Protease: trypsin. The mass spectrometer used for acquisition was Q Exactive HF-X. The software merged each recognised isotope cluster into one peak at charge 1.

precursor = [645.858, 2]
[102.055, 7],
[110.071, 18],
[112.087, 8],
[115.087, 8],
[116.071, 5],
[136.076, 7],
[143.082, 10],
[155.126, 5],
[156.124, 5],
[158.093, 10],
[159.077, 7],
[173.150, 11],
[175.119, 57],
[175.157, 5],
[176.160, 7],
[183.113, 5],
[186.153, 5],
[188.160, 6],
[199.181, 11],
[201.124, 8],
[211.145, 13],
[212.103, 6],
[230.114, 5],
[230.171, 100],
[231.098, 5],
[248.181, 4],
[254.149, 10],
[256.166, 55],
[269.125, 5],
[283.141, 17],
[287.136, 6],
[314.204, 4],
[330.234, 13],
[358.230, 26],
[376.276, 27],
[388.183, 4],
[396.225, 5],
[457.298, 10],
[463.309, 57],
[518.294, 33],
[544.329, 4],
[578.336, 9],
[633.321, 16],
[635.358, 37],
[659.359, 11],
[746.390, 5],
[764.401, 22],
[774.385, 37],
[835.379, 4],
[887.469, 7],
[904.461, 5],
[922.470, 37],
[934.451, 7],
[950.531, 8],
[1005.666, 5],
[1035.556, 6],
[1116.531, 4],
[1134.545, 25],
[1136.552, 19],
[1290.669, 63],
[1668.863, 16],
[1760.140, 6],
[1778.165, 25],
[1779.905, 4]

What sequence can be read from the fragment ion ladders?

With m/z 645.858 and charge 2+, the precursor has a neutral mass of 1289.701 Da.

Stepping through the y ions from the C-terminus, beginning from water plus a proton (19.018):
y1 376.276: +357.258 = K(+229.16)
y2 463.309: +87.033 = S
y3 578.336: +115.027 = D
y4 635.358: +57.022 = G
y5 764.401: +129.043 = E
y7 922.470: +158.069 = a gap, perhaps A + S, or G + T
y8 1035.556: +113.086 = L/I
Delta (MH+ - last y): 255.15 = a gap, perhaps R + V

Beginning at a proton (1.007), read the b ions from the N-terminus:
b2 143.082: +142.075 = a mass that would fit A + A
b3 256.166: +113.084 = L/I

The steps fix [142.075]LL[158.069]EGDSK[+229.1629], where a mass stands for residues that they leave open. Each L may be isoleucine.

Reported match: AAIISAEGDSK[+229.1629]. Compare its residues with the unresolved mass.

142.075: AA, 142.074 by calculation
158.069: SA, 158.069 by calculation
Calculated mass 1289.703 Da; observed 1289.701 Da.

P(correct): 0.99
Ion assignments: 376.276 is y1 +K[+229.1629], 463.309 is y2 +S, 578.336 is y3 +D, 635.358 is y4 +G, 764.401 is y5 +E, 922.470 is y7 +SA, 1035.556 is y8 +I, 143.082 is b2 +AA, 256.166 is b3 +I, 746.390 is y5-H2O, 904.461 is y7-H2O, 115.087 is a2, 102.055 is imm(E), 230.171 is whole tag